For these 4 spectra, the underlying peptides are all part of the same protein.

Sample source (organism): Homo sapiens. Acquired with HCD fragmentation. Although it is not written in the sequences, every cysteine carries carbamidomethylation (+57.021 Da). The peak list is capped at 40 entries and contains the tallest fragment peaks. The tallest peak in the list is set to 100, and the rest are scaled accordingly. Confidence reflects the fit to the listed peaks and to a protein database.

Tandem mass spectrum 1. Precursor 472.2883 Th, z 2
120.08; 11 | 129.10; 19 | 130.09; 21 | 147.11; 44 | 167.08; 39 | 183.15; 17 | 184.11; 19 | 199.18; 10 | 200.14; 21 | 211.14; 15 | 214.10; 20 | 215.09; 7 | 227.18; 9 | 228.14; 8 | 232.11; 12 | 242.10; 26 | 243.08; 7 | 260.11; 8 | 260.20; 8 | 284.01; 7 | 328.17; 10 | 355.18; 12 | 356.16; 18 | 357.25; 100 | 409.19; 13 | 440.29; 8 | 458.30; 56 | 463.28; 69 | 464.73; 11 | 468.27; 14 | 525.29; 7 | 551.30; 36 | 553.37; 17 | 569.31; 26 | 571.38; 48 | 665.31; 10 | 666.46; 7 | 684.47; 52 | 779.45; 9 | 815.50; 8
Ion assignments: 129.10: y1-H2O | 130.09: y1-NH3 | 147.11: y1 | 183.15: internal-PI-CO | 199.18: internal-IL-CO | 211.14: internal-PI | 227.18: internal-IL | 232.11: a2 | 242.10: b2-H2O | 243.08: b2-NH3 | 260.11: b2 | 260.20: y2 | 355.18: b3-H2O | 356.16: b3-NH3 | 357.25: y3 | 440.29: y4-H2O | 458.30: y4 | 463.28: prec-H2O^2 | 468.27: b4-H2O | 553.37: y5-H2O | 569.31: b5-H2O | 571.38: y5 | 666.46: y6-H2O | 684.47: y6 | 779.45: b7-H2O | 815.50: y7
Suggested sequence: QMILTPIK [99%]

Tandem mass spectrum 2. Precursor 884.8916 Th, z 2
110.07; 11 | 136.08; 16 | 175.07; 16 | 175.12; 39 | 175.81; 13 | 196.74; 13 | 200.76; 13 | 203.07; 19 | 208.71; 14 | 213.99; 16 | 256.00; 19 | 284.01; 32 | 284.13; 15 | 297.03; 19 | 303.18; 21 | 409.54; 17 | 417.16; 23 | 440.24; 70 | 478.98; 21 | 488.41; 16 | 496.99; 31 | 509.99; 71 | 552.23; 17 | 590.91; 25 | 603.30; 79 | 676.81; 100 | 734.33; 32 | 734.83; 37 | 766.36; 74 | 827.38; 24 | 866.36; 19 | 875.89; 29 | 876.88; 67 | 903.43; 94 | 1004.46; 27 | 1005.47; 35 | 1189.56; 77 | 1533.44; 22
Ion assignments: 110.07: imm. H | 136.08: imm. Y | 175.07: a2 | 175.12: y1 | 203.07: b2 | 284.13: b3-H2O | 303.18: y2 | 417.16: b4 | 440.24: y3 | 603.30: y4 | 676.81: y10^2 | 734.33: y11^2 | 766.36: y5 | 827.38: y13^2 | 866.36: b8 | 875.89: prec-H2O^2 | 903.43: y6 | 1004.46: y7 | 1189.56: y9
Suggested sequence: DSVDYGQTHYYHQR [99%]

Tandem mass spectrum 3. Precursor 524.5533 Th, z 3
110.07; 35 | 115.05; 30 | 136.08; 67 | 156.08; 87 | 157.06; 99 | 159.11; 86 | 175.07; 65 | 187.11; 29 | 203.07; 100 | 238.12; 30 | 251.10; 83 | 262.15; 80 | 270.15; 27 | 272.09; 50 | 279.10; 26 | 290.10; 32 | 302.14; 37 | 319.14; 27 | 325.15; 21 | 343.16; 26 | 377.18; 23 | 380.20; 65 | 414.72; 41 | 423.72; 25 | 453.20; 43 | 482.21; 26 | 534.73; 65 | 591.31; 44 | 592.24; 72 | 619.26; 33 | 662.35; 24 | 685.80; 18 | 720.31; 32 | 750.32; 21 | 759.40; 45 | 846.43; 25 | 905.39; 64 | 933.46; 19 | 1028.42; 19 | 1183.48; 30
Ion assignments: 110.07: imm. H | 136.08: imm. Y | 156.08: y1 | 159.11: internal-SV-CO | 175.07: a2 | 187.11: internal-SV | 203.07: b2 | 251.10: internal-DY-CO | 272.09: b3-H2O | 279.10: internal-DY | 290.10: b3 | 302.14: internal-DSV | 319.14: y2 | 453.20: y7^2 | 482.21: y3 | 534.73: y8^2 | 592.24: y9^2 | 619.26: y4 | 720.31: y5 | 905.39: y7 | 1183.48: y9
Suggested sequence: SDSVDYGQTHYYH [99%]

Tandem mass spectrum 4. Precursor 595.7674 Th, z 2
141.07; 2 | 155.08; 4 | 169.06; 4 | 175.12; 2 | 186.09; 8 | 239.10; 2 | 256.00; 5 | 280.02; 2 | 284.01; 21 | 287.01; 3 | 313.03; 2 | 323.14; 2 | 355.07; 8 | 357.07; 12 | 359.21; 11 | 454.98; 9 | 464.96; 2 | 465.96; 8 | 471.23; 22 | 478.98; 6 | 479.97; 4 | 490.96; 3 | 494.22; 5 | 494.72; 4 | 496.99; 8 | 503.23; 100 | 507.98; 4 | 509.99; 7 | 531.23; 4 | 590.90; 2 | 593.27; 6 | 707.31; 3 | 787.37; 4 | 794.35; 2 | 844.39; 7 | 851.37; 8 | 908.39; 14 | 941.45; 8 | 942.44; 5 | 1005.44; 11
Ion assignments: 155.08: internal-PG | 169.06: b2-NH3 | 175.12: y1 | 186.09: b2 | 323.14: b4-NH3 | 359.21: y3 | 471.23: y10-CH4SO^2 | 494.22: y10-H2O^2 | 494.72: y10-NH3^2 | 503.23: y10^2 | 593.27: y5 | 707.31: y6 | 787.37: y8-CH4SO | 794.35: y7 | 844.39: y9-CH4SO | 851.37: y8 | 908.39: y9 | 941.45: y10-CH4SO | 1005.44: y10
Suggested sequence: ANPGGSNSM(ox)PSR [99%]

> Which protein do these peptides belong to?
Protein Smaug homolog 1 (SAMD4A, Q9UPU9).

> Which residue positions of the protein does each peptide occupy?
SDSVDYGQTHYYH (166-178), DSVDYGQTHYYHQR (167-180), QMILTPIK (409-416), ANPGGSNSMPSR (644-655).

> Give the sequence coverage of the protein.
35 of the 718 residues, or 5%.